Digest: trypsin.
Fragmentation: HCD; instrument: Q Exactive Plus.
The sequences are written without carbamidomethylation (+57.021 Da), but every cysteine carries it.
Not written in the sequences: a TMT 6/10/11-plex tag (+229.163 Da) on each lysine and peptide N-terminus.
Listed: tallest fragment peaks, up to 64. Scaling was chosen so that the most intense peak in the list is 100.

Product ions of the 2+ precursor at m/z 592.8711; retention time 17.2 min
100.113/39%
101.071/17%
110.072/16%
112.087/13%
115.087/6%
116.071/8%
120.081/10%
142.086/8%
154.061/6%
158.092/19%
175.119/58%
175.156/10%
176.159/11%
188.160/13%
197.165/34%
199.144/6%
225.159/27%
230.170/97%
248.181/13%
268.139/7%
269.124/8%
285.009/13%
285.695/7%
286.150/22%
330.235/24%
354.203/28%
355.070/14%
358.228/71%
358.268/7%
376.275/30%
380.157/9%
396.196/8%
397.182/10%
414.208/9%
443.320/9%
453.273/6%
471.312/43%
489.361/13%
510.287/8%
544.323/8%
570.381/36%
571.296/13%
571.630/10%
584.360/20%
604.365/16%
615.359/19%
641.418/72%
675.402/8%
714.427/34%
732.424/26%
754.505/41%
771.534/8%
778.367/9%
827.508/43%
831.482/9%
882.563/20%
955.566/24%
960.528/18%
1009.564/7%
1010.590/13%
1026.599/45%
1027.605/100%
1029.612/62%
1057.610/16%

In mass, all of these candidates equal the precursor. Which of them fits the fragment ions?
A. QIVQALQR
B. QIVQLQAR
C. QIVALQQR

QIVALQQR, candidate C. The matched b and y ions number 8 for A, 7 for B and 11 for C.

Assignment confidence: secure
Assigned peaks:
101.071 → Imm-Q
112.087 → Imm-R-NH3
158.092 → y_1-NH3
175.119 → y_1
230.170 → cleaved tag
286.150 → y_2-NH3
330.235 → a_1
358.228 → b_1
414.208 → y_3-NH3
443.320 → a_2
471.312 → b_2
544.323 → y_4
570.381 → b_3
584.360 → prec-NH3++
615.359 → y_5
641.418 → b_4
714.427 → y_6
754.505 → b_5
827.508 → y_7
882.563 → b_6